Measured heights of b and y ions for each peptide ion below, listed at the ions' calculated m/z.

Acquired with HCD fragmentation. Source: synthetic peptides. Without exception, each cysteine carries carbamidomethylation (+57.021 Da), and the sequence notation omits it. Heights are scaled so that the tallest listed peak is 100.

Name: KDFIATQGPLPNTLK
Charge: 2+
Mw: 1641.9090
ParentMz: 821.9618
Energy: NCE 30
Mz: [147.113,244.129,260.197,361.245,391.198,475.287,504.282,572.340,575.319,641.843,676.366,685.424,692.367,700.401,748.909,782.477,804.425,839.499,861.446,958.499,967.557,1068.605,1071.583,1139.642,1168.636,1252.726,1282.679,1383.727,1399.794,1496.811,1514.821]
rel_int: [19,35,14,14,25,5,29,100,27,1,16,3,7,1,1,30,27,77,12,2,17,51,38,70,2,14,3,4,10,4,10]
label: ["y1","b2","y2","y3","b3","y4","b4","y5","b5","b12^2","b6","y6","b13^2","y13^2","b14^2","y7","b7","y8","b8","b9","y9","y10","b10","y11","b11","y12","b12","b13","y13","b14","y14"]

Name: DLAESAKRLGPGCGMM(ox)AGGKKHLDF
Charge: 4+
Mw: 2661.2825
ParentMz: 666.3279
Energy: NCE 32
Mz: [166.086,229.118,281.113,300.155,394.197,422.737,429.198,436.235,451.248,486.767,521.288,531.256,541.248,560.284,625.805,649.983,654.315,659.351,692.682,706.851,711.352,716.361,745.371,757.038,772.371,788.385,794.733,811.368,812.064,844.468,845.889,901.489,972.526]
rel_int: [20,100,22,32,4,3,6,4,4,6,3,15,2,9,10,5,5,10,4,14,4,11,36,17,15,31,6,6,53,5,3,14,11]
label: ["y1","b2","y2","b3","y3","y7^2","b4","b8^2","y8^2","y9^2","b10^2","y4","y15^3","y10^2","y11^2","y18^3","y12^2","y5","y19^3","b14^2","b21^3","y20^3","y21^3","b22^3","b15^2","y22^3","b23^3","y15^2","y23^3","y7","b16^2","y8","y9"]

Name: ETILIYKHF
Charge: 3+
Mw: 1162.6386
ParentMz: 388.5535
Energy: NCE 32
Mz: [166.086,303.145,354.197,410.739,431.240,467.281,594.303,707.388,820.472]
rel_int: [48,100,13,18,19,5,45,24,15]
label: ["y1","y2","y5^2","y6^2","y3","y7^2","y4","y5","y6"]

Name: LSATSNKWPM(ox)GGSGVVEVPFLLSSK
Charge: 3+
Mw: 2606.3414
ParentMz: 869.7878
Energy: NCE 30
Mz: [147.113,201.123,234.145,272.160,321.177,373.208,396.237,434.261,547.345,595.287,623.798,667.314,695.825,702.378,745.359,791.466,860.453,888.457,890.535,953.493,1019.577,1118.078,1118.646,1247.636,1274.735,1390.642,1719.899]
rel_int: [9,26,5,3,19,5,11,17,9,3,4,6,13,9,9,100,25,32,25,5,42,6,50,8,7,5,5]
label: ["y1","b2","y2","b3","y3","b4","y7^2","y4","y5","b11^2","b12^2","b13^2","b14^2","b7","b15^2","y7","y17^2","b8","y8","y18^2","y9","y21^2","y10","y24^2","y12","b14","y17"]

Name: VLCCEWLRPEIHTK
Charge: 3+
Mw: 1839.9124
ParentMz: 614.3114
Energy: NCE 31
Mz: [147.113,213.160,248.160,385.219,440.754,498.303,590.335,654.857,724.399,734.872,797.387,814.887,871.429]
rel_int: [8,11,11,6,2,6,7,9,6,28,2,100,29]
label: ["y1","b2","y2","y3","y7^2","y4","y9^2","y10^2","y6","y11^2","b12^2","y12^2","y13^2"]

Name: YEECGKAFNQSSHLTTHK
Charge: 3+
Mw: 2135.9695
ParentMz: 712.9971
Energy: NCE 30
Mz: [147.113,284.172,293.113,422.156,486.267,599.351,685.844,736.410,778.402,823.442,826.362,858.418,910.474,922.939,987.460,995.939]
rel_int: [44,10,79,14,15,14,34,14,33,13,14,61,32,100,15,18]
label: ["y1","y2","b2","b3","y4","y5","y12^2","y6","y14^2","y7","b14^2","y15^2","y8","y16^2","y17^2","b17^2"]

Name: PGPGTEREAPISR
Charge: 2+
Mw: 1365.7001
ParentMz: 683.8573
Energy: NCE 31
Mz: [155.081,175.119,414.738,543.325,596.801,606.820,635.331,824.390,828.469,895.427,1105.564,1192.596]
rel_int: [16,100,19,69,14,40,13,66,17,18,16,54]
label: ["b2","y1","y7^2","y5","b12^2","y11^2","y12^2","b8","y7","b9","b11","b12"]

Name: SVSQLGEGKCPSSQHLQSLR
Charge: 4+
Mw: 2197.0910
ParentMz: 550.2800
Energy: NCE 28
Mz: [175.119,187.108,274.140,375.235,377.222,384.876,402.198,438.219,484.767,499.925,503.294,515.282,528.283,542.939,561.946,576.810,599.641,616.378,642.327,656.825,671.337,701.346,704.360,720.872,749.383,753.437,813.904,842.415,898.957,1152.612]
rel_int: [1,17,2,1,2,1,1,1,1,3,3,1,1,1,21,9,22,3,4,5,100,1,2,1,5,2,1,11,8,1]
label: ["y1","b2","b3","y3","y6^2","y10^3","b4","y11^3","y8^2","y13^3","y4","b5","y9^2","y14^3","y15^3","y10^2","y16^3","y5","y17^3","y11^2","y18^3","b7","y19^3","y12^2","y13^2","y6","y14^2","y15^2","y16^2","y10"]

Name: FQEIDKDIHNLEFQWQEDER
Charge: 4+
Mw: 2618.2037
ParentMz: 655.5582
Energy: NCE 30
Mz: [175.119,276.134,304.162,338.648,405.177,414.203,419.188,431.688,494.912,495.251,518.261,548.231,563.780,620.801,633.288,676.290,677.344,741.865,761.383,815.399,862.369,876.410,879.428,972.468,989.494,1126.553,1240.596,1353.680,1482.722]
rel_int: [19,46,83,3,27,2,24,9,4,2,7,87,7,34,8,85,25,100,2,47,66,17,46,5,9,8,6,3,6]
label: ["y1","b2","y2","y5^2","b3","b10^3","y3","y6^2","b12^3","b8^2","b4","y4","b9^2","b10^2","b5","y5","b11^2","b12^2","b6","b13^2","y6","b7","b14^2","b15^2","b8","b9","b10","b11","b12"]

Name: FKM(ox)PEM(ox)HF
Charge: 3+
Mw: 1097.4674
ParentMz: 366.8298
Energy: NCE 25
Mz: [166.086,212.107,276.171,303.145,325.154,338.642,423.206,450.181,467.202,476.207,579.223,676.276,796.337,823.311]
rel_int: [22,5,17,10,4,11,9,22,27,100,6,34,2,4]
label: ["y1","b3^2","b2","y2","b5^2","y5^2","b3","y3","b7^2","y7^2","y4","y5","b6","y6"]

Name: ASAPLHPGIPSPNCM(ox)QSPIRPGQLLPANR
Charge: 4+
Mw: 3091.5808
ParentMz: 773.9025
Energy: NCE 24
Mz: [159.076,175.119,457.252,471.264,514.780,570.336,577.309,618.654,666.399,689.019,700.343,709.915,742.370,750.381,761.377,839.434,844.468,847.462,927.477,955.165,1028.552,1033.025]
rel_int: [10,17,22,6,7,6,21,15,66,100,13,55,28,55,14,37,47,40,25,12,39,15]
label: ["b2","y1","y4","b10^2","b11^2","y5","b6","y16^3","y12^2","y18^3","b14^2","y13^2","b21^3","y20^3","b22^3","y23^3","b9","y15^2","y16^2","y26^3","b11","y18^2"]